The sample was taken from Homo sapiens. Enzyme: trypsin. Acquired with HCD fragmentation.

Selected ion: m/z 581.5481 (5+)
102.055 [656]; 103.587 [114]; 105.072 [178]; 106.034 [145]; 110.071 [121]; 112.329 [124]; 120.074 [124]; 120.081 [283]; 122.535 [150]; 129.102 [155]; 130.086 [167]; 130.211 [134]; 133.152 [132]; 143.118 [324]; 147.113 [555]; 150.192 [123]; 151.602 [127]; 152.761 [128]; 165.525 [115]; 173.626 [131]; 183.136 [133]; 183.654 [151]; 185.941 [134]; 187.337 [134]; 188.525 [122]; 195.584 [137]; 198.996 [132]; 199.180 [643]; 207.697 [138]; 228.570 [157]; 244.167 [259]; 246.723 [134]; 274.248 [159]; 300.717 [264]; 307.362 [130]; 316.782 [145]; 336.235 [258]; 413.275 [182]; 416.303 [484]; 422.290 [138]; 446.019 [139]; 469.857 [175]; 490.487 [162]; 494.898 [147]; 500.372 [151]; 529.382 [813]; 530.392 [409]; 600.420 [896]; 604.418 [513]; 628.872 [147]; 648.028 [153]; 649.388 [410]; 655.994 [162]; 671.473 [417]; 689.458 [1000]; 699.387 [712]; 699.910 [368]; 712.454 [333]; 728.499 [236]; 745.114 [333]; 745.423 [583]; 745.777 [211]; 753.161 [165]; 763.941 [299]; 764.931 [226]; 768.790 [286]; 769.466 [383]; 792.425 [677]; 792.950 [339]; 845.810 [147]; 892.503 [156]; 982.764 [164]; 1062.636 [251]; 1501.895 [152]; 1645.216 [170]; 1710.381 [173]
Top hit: LISRIEERGLETEGLLRIPGAAIRIK
ID confidence: 0.90
Modified residues: none | Calculated mass: 2902.7080 Da | Backbone bonds with an ion: 9 of 25 | From protein: Rho GTPase-activating protein 18 (ARHGAP18, Q8N392) | Precursor neutral mass: 2902.704 Da
Annotation:
- y13++, 689.458
- y5, 600.420
- y4, 529.382
- b12++, 699.387
- b14++, 792.425
- imm(E), 102.055
- a2, 199.180
- y1, 147.113
- y3, 416.303
- y5++, 300.717
- y6++, 336.235
- y8++, 413.275
- y1-NH3, 130.086
- y1-H2O, 129.102